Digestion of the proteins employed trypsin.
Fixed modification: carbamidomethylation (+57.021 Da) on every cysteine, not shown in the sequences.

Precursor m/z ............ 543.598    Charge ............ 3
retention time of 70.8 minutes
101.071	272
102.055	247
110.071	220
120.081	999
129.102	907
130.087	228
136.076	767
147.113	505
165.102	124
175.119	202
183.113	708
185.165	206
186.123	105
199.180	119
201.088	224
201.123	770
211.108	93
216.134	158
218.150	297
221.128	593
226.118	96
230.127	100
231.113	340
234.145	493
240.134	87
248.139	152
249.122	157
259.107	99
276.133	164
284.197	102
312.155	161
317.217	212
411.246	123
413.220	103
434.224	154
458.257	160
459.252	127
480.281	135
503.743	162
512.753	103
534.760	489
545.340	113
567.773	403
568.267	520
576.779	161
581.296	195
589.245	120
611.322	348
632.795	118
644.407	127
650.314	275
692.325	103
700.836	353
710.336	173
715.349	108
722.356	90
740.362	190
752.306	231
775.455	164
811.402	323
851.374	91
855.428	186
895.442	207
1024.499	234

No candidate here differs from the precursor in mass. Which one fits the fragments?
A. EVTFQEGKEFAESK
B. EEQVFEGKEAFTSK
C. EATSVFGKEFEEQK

EVTFQEGKEFAESK, option A. Looking at matched b and y ions, we get 11 for A, 3 for B and 3 for C.

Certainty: secure
Assigned peaks: 101.071 imm. Q | 102.055 a1 | 120.081 imm. F | 129.102 y1-H2O | 130.087 y1-NH3 | 147.113 y1 | 186.123 internal GK | 201.088 internal AE | 201.123 a2 | 211.108 b2-H2O | 216.134 y2-H2O | 221.128 internal TF-CO | 231.113 internal TF-H2O | 234.145 y2 | 249.122 internal TF | 312.155 b3-H2O | 434.224 y4 | 503.743 y9-H2O²⁺ | 512.753 y9²⁺ | 567.773 y10-H2O²⁺ | 568.267 y10-NH3²⁺ | 576.779 y10²⁺ | 581.296 y5 | 650.314 y11²⁺ | 692.325 y6-H2O | 700.836 y12²⁺ | 710.336 y6 | 895.442 y8 | 1024.499 y9
Probable second peptide in the scan: QFAEMYVAK, charge 2, m/z 543.77; its peaks: 218.150 y2 | 276.133 b2 | 317.217 y3 | 480.281 y4 | 611.322 y5 | 740.362 y6 | 811.402 y7